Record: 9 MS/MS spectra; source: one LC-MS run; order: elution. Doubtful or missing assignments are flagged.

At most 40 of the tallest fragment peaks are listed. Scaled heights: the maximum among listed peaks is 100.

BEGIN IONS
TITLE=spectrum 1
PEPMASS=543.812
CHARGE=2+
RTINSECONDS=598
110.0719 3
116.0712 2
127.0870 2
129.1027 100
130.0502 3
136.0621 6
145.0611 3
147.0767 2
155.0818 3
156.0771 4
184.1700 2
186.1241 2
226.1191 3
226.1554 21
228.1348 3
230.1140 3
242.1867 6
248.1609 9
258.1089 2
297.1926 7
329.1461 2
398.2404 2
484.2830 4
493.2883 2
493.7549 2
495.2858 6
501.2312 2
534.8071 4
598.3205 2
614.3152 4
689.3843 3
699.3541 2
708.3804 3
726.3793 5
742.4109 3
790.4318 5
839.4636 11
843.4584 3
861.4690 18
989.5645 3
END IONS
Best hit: PKATAEQLKT, 99%
Matched intensity: 39%
Fragment ions:
m/z 226.16: b2
m/z 861.47: y8
m/z 839.46: b8
m/z 248.16: y2
m/z 297.19: b3
m/z 495.29: y9++
m/z 790.43: y7
m/z 726.38: b7
m/z 484.28: b9++
m/z 534.81: precursor-H2O++
m/z 843.46: y8-H2O
m/z 989.56: y9
m/z 689.38: y6
m/z 329.15: int(AEQ)
m/z 598.32: b6
m/z 398.24: b4

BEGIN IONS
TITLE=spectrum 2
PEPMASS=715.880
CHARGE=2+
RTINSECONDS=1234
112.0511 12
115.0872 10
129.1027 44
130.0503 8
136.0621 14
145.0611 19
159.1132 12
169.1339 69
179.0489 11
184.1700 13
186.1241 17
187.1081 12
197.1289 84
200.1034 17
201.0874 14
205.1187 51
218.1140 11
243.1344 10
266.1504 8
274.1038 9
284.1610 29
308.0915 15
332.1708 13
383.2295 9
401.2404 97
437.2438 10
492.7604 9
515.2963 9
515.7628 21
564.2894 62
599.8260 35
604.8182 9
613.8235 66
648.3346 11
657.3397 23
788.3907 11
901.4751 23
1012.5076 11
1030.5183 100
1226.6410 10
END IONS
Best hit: SGGKGKSGEIEPVSV, 99%
Matched intensity: 76%
Fragment ions:
m/z 1030.52: b11
m/z 401.24: y4
m/z 197.13: int(PV)
m/z 169.13: int(PV-CO)
m/z 613.82: b13++
m/z 564.29: b12++
m/z 205.12: y2
m/z 284.16: int(PVS)
m/z 901.48: b10
m/z 657.34: b14++
m/z 515.76: b11++
m/z 145.06: b2
m/z 186.12: int(GK)
m/z 187.11: y2-H2O
m/z 788.39: b9
m/z 1012.51: b11-H2O
m/z 648.33: b14-H2O++
m/z 1226.64: b13
m/z 243.13: int(EI)
m/z 383.23: y4-H2O
m/z 515.30: b6
m/z 604.82: b13-H2O++
m/z 274.10: int(SGE)
m/z 266.15: int(PVS-H2O)

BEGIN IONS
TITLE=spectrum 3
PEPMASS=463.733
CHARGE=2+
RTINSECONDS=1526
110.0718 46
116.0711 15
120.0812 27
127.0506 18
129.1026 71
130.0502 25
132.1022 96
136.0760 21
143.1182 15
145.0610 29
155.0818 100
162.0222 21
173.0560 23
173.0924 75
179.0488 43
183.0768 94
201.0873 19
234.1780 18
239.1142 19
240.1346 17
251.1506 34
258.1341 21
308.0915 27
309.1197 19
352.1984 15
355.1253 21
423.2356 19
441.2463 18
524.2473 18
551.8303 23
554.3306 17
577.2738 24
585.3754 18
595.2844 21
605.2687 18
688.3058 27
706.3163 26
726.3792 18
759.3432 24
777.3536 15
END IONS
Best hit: EAGDLHTAL, 99%
Matched intensity: 41%
Fragment ions:
m/z 132.10: y1
m/z 183.08: b2-H2O
m/z 173.09: a2
m/z 110.07: immonium H
m/z 706.32: b7-H2O
m/z 355.13: b4-H2O
m/z 201.09: b2
m/z 423.24: y4-H2O
m/z 605.27: b6-H2O
m/z 441.25: y4
m/z 726.38: y7
m/z 554.33: y5
m/z 777.35: b8-H2O
m/z 352.20: int(LHT)

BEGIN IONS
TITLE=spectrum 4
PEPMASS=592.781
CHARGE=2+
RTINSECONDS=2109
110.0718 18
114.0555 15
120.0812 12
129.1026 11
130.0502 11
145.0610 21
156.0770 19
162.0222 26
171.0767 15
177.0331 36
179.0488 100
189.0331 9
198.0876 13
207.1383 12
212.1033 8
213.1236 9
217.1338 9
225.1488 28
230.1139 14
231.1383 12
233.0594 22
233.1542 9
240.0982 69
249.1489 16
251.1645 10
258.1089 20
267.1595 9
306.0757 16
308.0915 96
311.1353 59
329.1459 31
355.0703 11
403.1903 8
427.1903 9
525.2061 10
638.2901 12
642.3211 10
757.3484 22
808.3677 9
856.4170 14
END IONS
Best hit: (ac)-AGSAVDSANHLT, 99%
Matched intensity: 33%
Fragment ions:
m/z 240.10: b3-H2O
m/z 311.14: b4-H2O
m/z 329.15: b4
m/z 757.35: y7
m/z 258.11: b3
m/z 110.07: immonium H
m/z 171.08: b2
m/z 114.06: b1
m/z 856.42: y8
m/z 230.11: a3
m/z 642.32: y6

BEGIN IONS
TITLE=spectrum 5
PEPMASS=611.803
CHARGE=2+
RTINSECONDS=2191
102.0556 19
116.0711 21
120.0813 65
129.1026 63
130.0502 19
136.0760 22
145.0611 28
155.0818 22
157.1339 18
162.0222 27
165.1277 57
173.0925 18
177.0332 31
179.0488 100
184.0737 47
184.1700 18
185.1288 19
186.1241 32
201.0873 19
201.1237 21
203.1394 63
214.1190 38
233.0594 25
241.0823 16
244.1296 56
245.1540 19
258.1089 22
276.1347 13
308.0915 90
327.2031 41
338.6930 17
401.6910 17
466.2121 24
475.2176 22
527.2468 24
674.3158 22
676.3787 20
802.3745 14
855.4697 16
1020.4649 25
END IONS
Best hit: ESKEAFQEALA, 60%
Fragment ions:
m/z 120.08: immonium F
m/z 203.14: y2
m/z 1020.46: b9
m/z 466.21: b8-H2O++
m/z 527.25: b5-H2O
m/z 475.22: b8++
m/z 674.32: b6-H2O
m/z 102.06: a1
m/z 185.13: y2-H2O
m/z 401.69: b7-H2O++
m/z 802.37: b7-H2O

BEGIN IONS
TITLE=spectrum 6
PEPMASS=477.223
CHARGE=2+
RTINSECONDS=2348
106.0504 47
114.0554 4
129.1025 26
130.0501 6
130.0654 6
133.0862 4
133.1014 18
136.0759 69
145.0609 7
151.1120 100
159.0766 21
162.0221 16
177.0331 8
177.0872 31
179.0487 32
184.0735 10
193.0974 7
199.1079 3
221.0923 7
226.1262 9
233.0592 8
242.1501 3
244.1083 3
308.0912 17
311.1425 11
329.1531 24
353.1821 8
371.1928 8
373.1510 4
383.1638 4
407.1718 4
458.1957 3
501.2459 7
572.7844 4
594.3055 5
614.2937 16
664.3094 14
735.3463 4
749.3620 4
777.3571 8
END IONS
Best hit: (ac)-AKEWGYAS, 99%
Matched intensity: 40%
Fragment ions:
m/z 136.08: immonium Y
m/z 106.05: y1
m/z 177.09: y2
m/z 159.08: y2-H2O
m/z 614.29: b5
m/z 777.36: b6
m/z 353.18: b3-H2O
m/z 371.19: b3
m/z 501.25: int(KEWG)
m/z 373.15: int(EWG)
m/z 114.06: b1
m/z 749.36: a6
m/z 407.17: int(WGY)
m/z 242.15: b2

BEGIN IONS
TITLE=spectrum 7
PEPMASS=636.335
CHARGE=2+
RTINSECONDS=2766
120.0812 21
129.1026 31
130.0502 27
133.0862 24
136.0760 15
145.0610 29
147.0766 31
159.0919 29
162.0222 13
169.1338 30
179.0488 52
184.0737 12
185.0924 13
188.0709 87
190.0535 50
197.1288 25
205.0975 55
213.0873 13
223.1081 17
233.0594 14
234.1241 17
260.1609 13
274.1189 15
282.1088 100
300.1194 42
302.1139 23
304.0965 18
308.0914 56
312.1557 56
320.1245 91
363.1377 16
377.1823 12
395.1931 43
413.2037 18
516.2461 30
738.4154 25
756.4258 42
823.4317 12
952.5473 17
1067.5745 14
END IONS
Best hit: TGTKPVATPVDW, 90%
Matched intensity: 32%
Fragment ions:
m/z 320.12: y2
m/z 312.16: int(PVD)
m/z 205.10: y1
m/z 756.43: b8
m/z 516.25: y4
m/z 159.09: immonium W
m/z 738.42: b8-H2O
m/z 302.11: y2-H2O
m/z 413.20: int(TPVD)
m/z 952.55: b10
m/z 1067.57: b11

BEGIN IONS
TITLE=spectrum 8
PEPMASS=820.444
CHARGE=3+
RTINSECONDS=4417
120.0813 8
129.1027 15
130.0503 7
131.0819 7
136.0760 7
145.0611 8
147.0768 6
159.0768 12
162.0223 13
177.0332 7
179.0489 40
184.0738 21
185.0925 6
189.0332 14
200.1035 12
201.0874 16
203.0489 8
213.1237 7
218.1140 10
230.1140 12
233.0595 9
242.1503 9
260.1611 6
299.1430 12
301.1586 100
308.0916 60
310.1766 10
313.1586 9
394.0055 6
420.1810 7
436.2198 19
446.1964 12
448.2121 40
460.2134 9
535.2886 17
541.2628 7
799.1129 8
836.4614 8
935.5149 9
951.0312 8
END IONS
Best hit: SAAETVTKGGIM(ox)LPEKSQGKVLQA, 60%
Fragment ions:
m/z 201.09: y2-NH3
m/z 230.11: b3
m/z 200.10: y2-H2O
m/z 159.08: b2
m/z 218.11: y2
m/z 799.11: precursor-CH4SO+++
m/z 951.03: y18++
m/z 836.46: y16++
m/z 131.08: a2
m/z 541.26: b6-H2O

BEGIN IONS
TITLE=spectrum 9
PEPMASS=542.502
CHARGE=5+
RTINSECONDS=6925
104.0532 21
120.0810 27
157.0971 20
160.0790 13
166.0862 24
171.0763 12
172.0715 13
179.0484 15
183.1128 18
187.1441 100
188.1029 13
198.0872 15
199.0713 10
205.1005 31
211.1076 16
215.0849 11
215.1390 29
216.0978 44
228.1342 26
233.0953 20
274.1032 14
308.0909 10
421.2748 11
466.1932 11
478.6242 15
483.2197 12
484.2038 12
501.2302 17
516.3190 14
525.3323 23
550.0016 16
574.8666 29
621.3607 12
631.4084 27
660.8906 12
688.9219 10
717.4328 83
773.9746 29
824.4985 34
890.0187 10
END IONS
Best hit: LNGDTITNTMTLGDIVYKRVSKRI, 90%
Matched intensity: 79%
Fragment ions:
m/z 187.14: int(TI-CO)
m/z 717.43: y12++
m/z 216.10: int(TN)
m/z 824.50: y14++
m/z 205.10: int(TM-CO)
m/z 574.87: y9++
m/z 773.97: y13++
m/z 215.14: int(TI)
m/z 631.41: y10++
m/z 228.13: b2
m/z 525.33: y8++
m/z 104.05: immonium M
m/z 233.10: int(TM)
m/z 501.23: b5
m/z 211.11: b2-NH3
m/z 550.00: y14+++
m/z 198.09: int(TN-H2O)
m/z 478.62: y12+++
m/z 516.32: y13+++
m/z 274.10: int(GDT)
m/z 172.07: int(NG)
m/z 188.10: int(TN-CO)
m/z 483.22: b5-H2O
m/z 484.20: b5-NH3
m/z 421.27: y10+++
m/z 215.08: int(TM-H2O)
m/z 688.92: y11++
m/z 890.02: y15++

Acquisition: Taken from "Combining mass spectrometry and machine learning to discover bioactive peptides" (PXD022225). Origin (species): Mus musculus. Digestion enzyme: none used. Frag. method: HCD.